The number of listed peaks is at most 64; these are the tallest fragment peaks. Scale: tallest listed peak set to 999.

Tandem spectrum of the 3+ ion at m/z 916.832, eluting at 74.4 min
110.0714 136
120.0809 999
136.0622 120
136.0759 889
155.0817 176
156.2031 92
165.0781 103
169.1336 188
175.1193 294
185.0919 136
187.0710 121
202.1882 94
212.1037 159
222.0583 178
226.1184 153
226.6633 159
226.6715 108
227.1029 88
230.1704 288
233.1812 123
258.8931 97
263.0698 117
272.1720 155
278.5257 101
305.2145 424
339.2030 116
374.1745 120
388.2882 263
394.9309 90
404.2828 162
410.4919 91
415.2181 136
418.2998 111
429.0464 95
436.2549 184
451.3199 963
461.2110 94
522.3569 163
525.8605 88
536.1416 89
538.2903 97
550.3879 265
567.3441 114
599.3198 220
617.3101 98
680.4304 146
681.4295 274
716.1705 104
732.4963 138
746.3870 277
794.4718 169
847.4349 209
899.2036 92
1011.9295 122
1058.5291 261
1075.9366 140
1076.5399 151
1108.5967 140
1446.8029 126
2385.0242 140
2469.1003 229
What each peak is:
451.3199  y1
550.3879  y2
681.4295  y3
1108.5967  y8
1446.8029  y12
436.2549  b1
599.3198  b2
746.3870  b3
847.4349  b4
1076.5399  b6
1058.5291  b6-18
155.0817  internal PG
185.0919  internal PS
187.0710  internal GE
226.1184  internal AGP
339.2030  internal PGLA
120.0809  F immonium
136.0759  Y immonium
305.2145  cleaved tag
Assignment: [TMTpro]-MYFTQTLLPGLAGPSGEMVK[TMTpro]
Certainty: 0.99
Next best: none in contention
Bonds covered: 10 of 19; Protein match: DNA mismatch repair protein Mlh1 (MLH1, P40692)

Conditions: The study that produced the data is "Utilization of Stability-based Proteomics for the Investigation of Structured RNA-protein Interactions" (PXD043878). Species: Homo sapiens. Conditions of this sample: strain: LNCaP; material: nuclear lysate. Cleaved with trypsin. Measured on Orbitrap Exploris 480 (HCD).